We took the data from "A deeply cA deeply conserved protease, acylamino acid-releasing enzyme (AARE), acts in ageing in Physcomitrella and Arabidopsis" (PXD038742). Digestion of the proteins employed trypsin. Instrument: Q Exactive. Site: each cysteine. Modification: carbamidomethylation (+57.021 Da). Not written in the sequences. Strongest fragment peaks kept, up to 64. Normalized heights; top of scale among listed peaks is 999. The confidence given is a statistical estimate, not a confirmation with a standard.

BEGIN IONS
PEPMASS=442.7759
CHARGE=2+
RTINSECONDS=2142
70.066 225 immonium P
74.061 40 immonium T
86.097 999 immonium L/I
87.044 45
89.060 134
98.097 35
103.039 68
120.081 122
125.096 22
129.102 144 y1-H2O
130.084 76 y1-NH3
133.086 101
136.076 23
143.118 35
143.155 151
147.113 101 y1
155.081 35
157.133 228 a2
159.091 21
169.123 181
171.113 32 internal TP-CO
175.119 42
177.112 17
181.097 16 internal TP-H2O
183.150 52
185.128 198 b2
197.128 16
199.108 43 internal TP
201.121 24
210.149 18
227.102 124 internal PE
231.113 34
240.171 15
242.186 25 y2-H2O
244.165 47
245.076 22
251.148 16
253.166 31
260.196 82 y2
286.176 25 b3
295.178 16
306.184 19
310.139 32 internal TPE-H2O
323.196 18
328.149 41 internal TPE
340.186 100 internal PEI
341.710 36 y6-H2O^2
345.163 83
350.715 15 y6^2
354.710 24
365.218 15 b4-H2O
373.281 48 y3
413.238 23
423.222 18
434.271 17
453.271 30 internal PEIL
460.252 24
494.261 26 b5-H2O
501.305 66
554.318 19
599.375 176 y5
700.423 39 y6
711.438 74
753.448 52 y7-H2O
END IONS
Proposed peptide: LATPEILK 99%
Modified residues: none
Chemical formula: C41H73N9O12
Theoretical neutral mass: 883.5379 Da
Mass error: -0.7 ppm
Bond coverage: 5 of 7
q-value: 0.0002
Observed mass: 883.537 Da
Order taken from the database: L1-A2, P4-E5